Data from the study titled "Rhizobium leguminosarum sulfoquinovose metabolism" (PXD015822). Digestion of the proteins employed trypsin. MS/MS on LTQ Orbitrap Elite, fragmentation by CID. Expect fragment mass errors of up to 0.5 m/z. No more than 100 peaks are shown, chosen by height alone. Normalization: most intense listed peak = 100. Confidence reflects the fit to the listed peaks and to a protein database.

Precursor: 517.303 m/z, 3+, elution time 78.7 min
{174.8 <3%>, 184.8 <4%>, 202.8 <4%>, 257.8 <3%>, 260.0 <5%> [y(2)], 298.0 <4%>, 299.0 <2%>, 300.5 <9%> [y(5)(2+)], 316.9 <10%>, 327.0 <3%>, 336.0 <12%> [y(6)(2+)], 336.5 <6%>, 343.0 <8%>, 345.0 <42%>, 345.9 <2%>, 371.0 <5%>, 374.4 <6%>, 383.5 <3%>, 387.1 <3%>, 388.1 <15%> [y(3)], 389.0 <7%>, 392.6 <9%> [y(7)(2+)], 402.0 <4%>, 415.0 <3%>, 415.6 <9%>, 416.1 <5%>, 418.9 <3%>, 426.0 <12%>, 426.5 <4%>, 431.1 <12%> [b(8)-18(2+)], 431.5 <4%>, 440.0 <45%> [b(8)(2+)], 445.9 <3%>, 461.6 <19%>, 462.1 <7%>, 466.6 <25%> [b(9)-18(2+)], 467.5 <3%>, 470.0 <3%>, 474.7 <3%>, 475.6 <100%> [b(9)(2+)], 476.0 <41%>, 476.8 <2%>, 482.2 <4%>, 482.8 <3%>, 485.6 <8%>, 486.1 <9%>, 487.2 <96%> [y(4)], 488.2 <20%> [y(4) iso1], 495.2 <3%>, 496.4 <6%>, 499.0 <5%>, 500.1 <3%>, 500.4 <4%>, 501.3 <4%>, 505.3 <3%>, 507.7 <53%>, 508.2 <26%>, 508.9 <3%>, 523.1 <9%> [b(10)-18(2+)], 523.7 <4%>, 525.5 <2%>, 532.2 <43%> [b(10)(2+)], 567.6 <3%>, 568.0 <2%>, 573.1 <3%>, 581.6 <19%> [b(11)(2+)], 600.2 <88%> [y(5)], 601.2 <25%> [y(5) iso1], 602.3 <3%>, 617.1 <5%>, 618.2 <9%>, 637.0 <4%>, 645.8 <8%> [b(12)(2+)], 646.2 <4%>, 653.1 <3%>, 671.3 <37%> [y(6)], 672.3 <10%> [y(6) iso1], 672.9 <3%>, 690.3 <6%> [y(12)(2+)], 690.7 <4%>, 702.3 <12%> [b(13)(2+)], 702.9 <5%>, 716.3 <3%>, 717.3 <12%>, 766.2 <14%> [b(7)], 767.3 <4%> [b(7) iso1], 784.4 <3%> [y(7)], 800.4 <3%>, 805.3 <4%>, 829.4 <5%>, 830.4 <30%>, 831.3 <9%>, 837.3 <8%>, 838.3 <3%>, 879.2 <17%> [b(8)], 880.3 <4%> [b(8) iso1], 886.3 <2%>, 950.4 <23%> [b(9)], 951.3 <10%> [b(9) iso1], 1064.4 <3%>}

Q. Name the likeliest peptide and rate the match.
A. GLEHLSELALVQLK
Match probability: 99%